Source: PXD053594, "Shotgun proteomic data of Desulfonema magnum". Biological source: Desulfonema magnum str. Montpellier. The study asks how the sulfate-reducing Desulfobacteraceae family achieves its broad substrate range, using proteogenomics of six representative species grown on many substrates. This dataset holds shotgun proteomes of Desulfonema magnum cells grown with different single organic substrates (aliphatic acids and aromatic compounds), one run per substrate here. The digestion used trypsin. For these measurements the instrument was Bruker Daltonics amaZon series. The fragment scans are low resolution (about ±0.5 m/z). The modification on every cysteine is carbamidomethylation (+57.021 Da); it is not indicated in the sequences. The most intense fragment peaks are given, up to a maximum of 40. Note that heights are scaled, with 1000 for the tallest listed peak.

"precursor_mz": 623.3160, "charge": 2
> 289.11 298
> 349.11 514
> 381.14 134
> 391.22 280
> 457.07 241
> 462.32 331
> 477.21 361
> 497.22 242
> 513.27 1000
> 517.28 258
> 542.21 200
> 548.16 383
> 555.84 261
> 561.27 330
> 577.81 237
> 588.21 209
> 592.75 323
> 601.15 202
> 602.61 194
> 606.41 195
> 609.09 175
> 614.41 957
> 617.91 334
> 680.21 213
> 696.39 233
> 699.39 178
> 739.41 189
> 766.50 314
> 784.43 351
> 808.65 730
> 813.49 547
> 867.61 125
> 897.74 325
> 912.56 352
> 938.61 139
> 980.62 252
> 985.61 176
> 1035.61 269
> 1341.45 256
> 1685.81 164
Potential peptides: {"YGLVDHVISSR": "very high, 99%"}
Molecular formula: C55H88N16O17
Precursor error: -27.2 ppm
Intensity explained: 47%
Backbone bonds with an ion: 8 of 10
Species: Desulfonema magnum
Residues the ladder does not order: S9-R11
What each peak is:
349.11	y(3)
462.32	y(4)
561.27	y(5)
813.49	y(7)
912.56	y(8)
457.07	y(8)++
513.27	y(9)++
542.21	y(10)++
548.16	b(5)
784.43	b(7)
897.74	b(8)
766.50	b(7)-H2O
614.41	parent-H2O++